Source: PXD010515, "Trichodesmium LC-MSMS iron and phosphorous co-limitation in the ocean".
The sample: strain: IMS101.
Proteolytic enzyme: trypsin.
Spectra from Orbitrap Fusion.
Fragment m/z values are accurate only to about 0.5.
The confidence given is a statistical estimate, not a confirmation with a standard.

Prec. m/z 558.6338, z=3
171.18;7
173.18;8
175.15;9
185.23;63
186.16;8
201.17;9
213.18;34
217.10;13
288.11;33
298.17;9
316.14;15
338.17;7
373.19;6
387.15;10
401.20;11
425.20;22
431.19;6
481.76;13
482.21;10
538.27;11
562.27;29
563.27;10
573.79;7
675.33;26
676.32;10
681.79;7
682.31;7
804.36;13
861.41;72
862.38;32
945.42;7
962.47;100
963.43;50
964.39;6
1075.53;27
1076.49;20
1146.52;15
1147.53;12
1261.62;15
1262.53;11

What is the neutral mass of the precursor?
1672.880 Da, the result of (m/z minus 1.00728) times 3.

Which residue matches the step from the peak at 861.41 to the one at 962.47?
Subtraction gives 101.06, which matches the residue mass of threonine (T) (101.05).

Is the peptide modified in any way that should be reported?
No reportable modification.

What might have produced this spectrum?
LVVTDALTGELHSYR (prob. 0.99)

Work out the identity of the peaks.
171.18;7 ?
173.18;8 ?
175.15;9 y1
185.23;63 a2
186.16;8 ?
201.17;9 ?
213.18;34 b2
217.10;13 ?
288.11;33 y7(3+)
298.17;9 ?
316.14;15 ?
338.17;7 y2
373.19;6 ?
387.15;10 ?
401.20;11 ?
425.20;22 y3
431.19;6 y7(2+)
481.76;13 y8(2+)
482.21;10 ?
538.27;11 y9(2+)
562.27;29 y4
563.27;10 y4 13C
573.79;7 y10(2+)
675.33;26 y5
676.32;10 y5 13C
681.79;7 y12(2+)
682.31;7 ?
804.36;13 y6
861.41;72 y7
862.38;32 y7 13C
945.42;7 y8-NH3
962.47;100 y8
963.43;50 y8 13C
964.39;6 ?
1075.53;27 y9
1076.49;20 y9 13C
1146.52;15 y10
1147.53;12 y10 13C
1261.62;15 y11
1262.53;11 y11 13C